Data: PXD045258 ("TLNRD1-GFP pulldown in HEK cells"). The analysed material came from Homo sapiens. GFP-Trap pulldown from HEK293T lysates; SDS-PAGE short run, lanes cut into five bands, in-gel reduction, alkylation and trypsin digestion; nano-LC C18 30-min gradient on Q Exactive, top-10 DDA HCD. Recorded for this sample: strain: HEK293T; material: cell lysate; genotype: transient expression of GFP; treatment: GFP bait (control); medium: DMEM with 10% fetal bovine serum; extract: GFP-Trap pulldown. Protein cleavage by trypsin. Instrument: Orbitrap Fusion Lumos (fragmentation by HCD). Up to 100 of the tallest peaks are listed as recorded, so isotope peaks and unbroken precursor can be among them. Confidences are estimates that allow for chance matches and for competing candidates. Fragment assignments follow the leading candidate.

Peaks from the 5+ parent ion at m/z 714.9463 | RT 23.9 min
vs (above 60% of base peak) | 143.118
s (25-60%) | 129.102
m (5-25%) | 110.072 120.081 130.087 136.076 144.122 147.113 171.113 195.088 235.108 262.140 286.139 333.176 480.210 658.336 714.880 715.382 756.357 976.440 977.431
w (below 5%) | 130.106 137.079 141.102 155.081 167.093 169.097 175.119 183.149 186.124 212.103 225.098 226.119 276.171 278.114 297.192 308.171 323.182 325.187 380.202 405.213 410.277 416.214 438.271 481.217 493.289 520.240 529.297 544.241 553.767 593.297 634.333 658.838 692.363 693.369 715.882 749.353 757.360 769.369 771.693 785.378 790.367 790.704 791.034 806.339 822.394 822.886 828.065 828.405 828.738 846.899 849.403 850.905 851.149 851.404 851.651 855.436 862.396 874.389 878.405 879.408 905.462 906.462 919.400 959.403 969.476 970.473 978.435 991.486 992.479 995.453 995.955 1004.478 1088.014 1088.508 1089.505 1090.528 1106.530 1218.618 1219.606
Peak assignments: y1 +K 147.113, y2 +D 262.140, y3 +A 333.176, y3^2 167.093, y4 +M[Oxidation] 480.210, y5 +I 593.297, y6 +Y 756.357, y7 +V 855.436, y8 +N 969.476, y9 +H 1106.530, y9^2 553.767, y14^2 874.389, y16^2 +LE 995.453, y17^2 +K[Carbamidomethyl] 1088.014, y19^3 +GH 790.367, y20^3 +L 828.065, b2 +GI 171.113, b3 +D 286.139, b8 862.396, b9 +N 976.440, b21^3 822.394, y1-H2O 129.102, y1-NH3 130.087, y4-CH4SO 416.214, y5-CH4SO 529.297, y6-CH4SO 692.363, b9-NH3 959.403, a2 143.118, int(GH) 195.088, int(SH) 225.098, int(FK) 276.171, int(YN) 278.114, int(LGH) 308.171, int(HK[Carbamidomethyl]) 323.182, int(GHK[Carbamidomethyl]) 380.202, int(FKE) 405.213, int(LGHK[Carbamidomethyl]) 493.289, int(DFKE) 520.240, Imm-H 110.072, Imm-F 120.081, Imm-Y 136.076, y1-H2O 13C 130.106, Imm-Y 13C 137.079, a2 13C 144.122, y4 13C 481.217, y6-CH4SO 13C 693.369, y6 13C 757.360, y19^3 13C 790.704, y19^3 13C2 791.034, y20^3 13C 828.405, y20^3 13C2 828.738, y8 13C 970.473, y16^2 13C 995.955, y17^2 13C 1088.508
ID: GIDFKEDGNILGHK[Carbamidomethyl]LEYNYNSHNVYIM[Oxidation]ADK
P(correct): 75%
Alternative assignments: GIDFKEDGNILGH[Carbamidomethyl]KLEYNYNSHNVYIM[Oxidation]ADK - 10%; none of these - 15%
Protein: Green fluorescent protein (GFP, P42212); Precursor neutral mass: 3569.695 Da